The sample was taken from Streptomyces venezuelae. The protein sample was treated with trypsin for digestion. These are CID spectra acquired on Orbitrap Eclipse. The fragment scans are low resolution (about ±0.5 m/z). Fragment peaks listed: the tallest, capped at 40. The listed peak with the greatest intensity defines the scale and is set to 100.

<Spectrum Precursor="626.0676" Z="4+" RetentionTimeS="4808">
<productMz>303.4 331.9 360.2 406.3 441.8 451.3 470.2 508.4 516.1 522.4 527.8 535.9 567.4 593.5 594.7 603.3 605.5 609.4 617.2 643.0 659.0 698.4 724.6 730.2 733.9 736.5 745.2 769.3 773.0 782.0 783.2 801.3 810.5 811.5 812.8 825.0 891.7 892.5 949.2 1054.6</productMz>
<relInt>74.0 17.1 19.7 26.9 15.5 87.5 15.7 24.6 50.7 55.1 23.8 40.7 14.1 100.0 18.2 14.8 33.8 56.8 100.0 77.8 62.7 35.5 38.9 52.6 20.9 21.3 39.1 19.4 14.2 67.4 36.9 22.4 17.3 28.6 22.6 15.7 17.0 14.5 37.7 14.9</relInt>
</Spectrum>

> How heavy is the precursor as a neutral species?
Multiplying (m/z − 1.00728) by 4 gives a neutral mass of 2500.241 Da.

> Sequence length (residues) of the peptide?
A total of 17 residues.

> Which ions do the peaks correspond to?
451.3 y1 +K(tmtpro) | 508.4 y2 +G | 605.5 y3 +P | 303.4 y3++ | 331.9 y4++ +G | 360.2 y5++ +G | 441.8 y6++ +Y | 535.9 y8++ +GM | 593.5 y9++ +D | 643.0 y10++ +V | 724.6 y11++ +Y | 782.0 y12++ +D | 406.3 b1 +(tmtpro)-T | 698.4 b3 +YE | 811.5 b4 +L | 470.2 b5++ +Q | 1054.6 b6 +D | 659.0 b8++ +YV | 745.2 b10++ +DG | 810.5 b11++ +M | 949.2 b14++ +YGG | 773.0 y12-H2O++

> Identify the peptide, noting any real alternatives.
1) (tmtpro)-TYELQDYVDGMYGGPGK(tmtpro): 99%

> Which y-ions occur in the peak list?
y1, y2, y3, y4, y5, y6, y8, y9, y10, y11 and y12.